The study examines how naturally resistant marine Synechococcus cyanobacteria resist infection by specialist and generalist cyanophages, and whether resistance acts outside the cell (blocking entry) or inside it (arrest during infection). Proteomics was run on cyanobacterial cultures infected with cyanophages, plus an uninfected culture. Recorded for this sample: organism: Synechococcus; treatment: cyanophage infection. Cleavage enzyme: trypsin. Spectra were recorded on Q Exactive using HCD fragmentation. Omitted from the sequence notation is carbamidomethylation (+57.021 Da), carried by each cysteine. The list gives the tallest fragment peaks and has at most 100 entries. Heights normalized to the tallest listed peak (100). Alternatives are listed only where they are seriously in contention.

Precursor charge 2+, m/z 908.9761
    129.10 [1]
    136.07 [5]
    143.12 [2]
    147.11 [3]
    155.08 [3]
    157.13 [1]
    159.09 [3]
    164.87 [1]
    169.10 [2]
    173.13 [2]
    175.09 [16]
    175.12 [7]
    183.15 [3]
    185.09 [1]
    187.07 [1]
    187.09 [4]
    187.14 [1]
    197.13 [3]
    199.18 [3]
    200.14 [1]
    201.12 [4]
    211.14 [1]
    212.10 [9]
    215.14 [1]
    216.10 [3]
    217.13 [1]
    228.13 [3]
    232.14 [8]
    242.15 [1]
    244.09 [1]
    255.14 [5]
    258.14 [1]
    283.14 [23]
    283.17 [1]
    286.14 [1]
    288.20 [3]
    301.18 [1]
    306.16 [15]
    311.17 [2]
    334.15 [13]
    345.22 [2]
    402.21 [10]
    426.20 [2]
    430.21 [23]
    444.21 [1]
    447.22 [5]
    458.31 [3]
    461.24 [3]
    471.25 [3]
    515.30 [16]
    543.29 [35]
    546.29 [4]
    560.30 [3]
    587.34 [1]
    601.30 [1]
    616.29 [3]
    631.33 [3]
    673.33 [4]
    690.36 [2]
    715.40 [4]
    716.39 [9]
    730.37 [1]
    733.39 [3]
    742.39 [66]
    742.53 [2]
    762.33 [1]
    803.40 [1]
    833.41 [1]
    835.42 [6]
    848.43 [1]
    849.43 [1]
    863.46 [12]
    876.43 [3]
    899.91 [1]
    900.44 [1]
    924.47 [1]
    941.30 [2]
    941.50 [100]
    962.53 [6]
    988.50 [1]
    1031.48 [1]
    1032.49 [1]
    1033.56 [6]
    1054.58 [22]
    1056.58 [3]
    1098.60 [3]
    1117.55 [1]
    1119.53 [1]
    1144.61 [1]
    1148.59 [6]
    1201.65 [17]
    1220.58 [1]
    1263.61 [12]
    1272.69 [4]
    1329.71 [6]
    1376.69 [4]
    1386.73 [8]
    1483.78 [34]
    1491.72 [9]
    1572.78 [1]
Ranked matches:
* FWPGGAFLPEQEIIGR (very likely, 90%)
Modifications: none | Monoisotopic mass: 1815.9308 Da | Explained intensity: 65% | Backbone bonds with an ion: 14 of 15
Annotated peaks:
y8 941.50
y14 2+ 742.39
internal PGGAFL 543.29
y14 1483.78
internal PGGAF 430.21
internal PGGA 283.14
y9 1054.58
y10 1201.65
a2 306.16
b2 334.15
internal PGG 212.10
y13 1386.73
y2 232.14
y1 175.12
y12 1329.71
y15 2+ 835.42
y11 1272.69
y6 715.40
internal PG 155.08
b6 616.29
imm W 159.09
b8 876.43
y8 2+ 471.25
y14-H2O 2+ 733.39
y4 458.31
internal LP-CO 183.15
y3 345.22
internal LP 211.14
y5 587.34
y8-NH3 924.47